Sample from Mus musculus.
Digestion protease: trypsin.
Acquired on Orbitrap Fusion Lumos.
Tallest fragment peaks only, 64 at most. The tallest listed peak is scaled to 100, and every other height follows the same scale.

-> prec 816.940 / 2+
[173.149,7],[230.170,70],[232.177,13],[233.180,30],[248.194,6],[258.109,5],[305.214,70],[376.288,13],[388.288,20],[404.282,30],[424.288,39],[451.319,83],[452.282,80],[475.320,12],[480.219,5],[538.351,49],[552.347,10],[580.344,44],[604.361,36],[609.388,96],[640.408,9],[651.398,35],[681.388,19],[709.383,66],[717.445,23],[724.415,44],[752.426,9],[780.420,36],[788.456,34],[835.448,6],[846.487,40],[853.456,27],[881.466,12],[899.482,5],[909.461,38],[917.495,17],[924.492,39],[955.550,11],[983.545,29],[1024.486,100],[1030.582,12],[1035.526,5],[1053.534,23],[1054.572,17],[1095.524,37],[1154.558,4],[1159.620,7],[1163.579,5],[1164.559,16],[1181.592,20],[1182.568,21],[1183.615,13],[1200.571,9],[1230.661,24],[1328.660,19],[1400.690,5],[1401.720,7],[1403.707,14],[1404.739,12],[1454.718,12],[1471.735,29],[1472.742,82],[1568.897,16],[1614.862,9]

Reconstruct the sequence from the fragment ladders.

Precursor at m/z 816.940 and 2+, hence neutral mass 1631.865 Da.

y ions read from the C-terminal end; the starting point is water plus a proton (19.018):
y1 451.319: +432.301 = K(+304.21)
y2 538.351: +87.032 = S
y3 609.388: +71.037 = A
y4 724.415: +115.027 = D
y5 853.456: +129.041 = E
y6 924.492: +71.036 = A
y7 1053.534: +129.042 = E
y8 1181.592: +128.058 = Q
Subtracting the last y ion from MH+: 451.28 = F with the terminal +304.21

b ions read from the N-terminal end; the starting point is a proton (1.007):
b1 452.282: +451.275 = F with the terminal +304.21
b2 580.344: +128.062 = Q
b3 709.383: +129.039 = E
b4 780.420: +71.037 = A
b5 909.461: +129.041 = E
b6 1024.486: +115.025 = D
b7 1095.524: +71.038 = A
b8 1182.568: +87.044 = S
Step from the last b ion to MH+ less water: 432.29 = K(+304.21)

Peptide: [TMTpro]-FQEAEDASK[TMTpro] | calculated mass: 1631.865 Da.

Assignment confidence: very strong
Identified fragments:
258.109: internal-QE
305.214: cleaved tag
424.288: a1
451.319: y1
452.282: b1
538.351: y2
552.347: a2
580.344: b2
609.388: y3
681.388: a3
709.383: b3
724.415: y4
752.426: a4
780.420: b4
835.448: y5-H2O
853.456: y5
881.466: a5
909.461: b5
924.492: y6
1024.486: b6
1035.526: y7-H2O
1053.534: y7
1095.524: b7
1154.558: a8
1163.579: y8-H2O
1181.592: y8
1182.568: b8